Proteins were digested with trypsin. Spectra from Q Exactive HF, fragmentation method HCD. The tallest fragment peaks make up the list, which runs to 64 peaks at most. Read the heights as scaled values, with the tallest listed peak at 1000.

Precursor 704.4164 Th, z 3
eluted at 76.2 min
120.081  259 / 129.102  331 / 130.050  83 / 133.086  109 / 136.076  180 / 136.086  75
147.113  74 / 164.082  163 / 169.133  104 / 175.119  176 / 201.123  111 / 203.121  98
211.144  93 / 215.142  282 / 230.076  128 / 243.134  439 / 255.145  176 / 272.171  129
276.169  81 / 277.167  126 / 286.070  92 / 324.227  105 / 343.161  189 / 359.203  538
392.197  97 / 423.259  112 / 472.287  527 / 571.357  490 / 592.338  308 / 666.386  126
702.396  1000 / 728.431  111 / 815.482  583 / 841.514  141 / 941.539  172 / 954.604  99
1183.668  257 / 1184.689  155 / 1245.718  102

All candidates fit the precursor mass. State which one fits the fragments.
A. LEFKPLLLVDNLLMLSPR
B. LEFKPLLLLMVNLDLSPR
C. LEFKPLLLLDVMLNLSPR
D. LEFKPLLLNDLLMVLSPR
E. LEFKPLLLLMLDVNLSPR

Option: D; peptide: LEFKPLLLNDLLMVLSPR. Matched ions (b and y): 8 for A, 8 for B, 8 for C, 13 for D and 8 for E.

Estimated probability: 99%
Peak identities: 120.081 [imm F], 175.119 [y1], 201.123 [LS internal], 211.144 [PL internal], 215.142 [a2], 230.076 [ND internal], 243.134 [b2], 255.145 [y2-17], 272.171 [y2], 276.169 [FK internal], 324.227 [PLL internal], 343.161 [LND internal], 359.203 [y3], 472.287 [y4], 571.357 [y5], 592.338 [b10^2], 666.386 [PLLLND internal], 702.396 [y6], 728.431 [b6], 815.482 [y7], 841.514 [b7], 954.604 [b8], 1183.668 [b10]